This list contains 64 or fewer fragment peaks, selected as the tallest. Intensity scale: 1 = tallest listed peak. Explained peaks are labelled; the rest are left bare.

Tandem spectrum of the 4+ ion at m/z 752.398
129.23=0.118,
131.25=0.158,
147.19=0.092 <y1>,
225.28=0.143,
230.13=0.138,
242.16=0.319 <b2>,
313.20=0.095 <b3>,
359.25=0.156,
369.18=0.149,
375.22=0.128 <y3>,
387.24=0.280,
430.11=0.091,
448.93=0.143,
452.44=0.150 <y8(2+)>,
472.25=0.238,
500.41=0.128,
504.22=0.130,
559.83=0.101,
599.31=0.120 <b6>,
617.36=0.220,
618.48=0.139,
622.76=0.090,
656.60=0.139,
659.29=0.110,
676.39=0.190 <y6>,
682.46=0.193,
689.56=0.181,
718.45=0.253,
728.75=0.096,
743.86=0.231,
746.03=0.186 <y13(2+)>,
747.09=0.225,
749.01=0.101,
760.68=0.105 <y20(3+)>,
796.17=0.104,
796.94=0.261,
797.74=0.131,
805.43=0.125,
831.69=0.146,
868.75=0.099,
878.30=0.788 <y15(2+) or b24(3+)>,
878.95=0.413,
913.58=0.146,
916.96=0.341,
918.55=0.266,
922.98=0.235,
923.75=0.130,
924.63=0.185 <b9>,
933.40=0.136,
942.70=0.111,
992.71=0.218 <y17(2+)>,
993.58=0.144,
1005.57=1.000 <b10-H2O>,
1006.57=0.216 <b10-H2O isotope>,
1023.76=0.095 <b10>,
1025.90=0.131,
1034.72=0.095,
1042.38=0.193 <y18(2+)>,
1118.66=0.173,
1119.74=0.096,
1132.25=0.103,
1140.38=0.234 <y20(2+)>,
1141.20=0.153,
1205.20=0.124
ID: LQATGKEPVVTQYTITEEDVKGPFVEK (high, 99%)
Mods: none
Chemical formula: C135H216N32O45
Calculated mass: 3005.5597 Da
Matched intensity: 36%
Backbone bonds with an ion: 11 of 26
Observed mass: 3005.563 Da

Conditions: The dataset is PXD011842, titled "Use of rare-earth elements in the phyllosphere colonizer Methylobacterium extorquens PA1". Sampled organism(s): Methylorubrum extorquens PA1. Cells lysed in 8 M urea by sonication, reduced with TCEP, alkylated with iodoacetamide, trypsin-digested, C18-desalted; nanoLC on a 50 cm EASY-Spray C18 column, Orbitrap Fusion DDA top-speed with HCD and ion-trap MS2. Experimental condition: strain: PA1; material: bacterial cells; setting: in planta (Arabidopsis thaliana phyllosphere). Digestion was done with trypsin. Instrument: Orbitrap Fusion (fragmentation by HCD). Fragment tolerance: 0.5 m/z.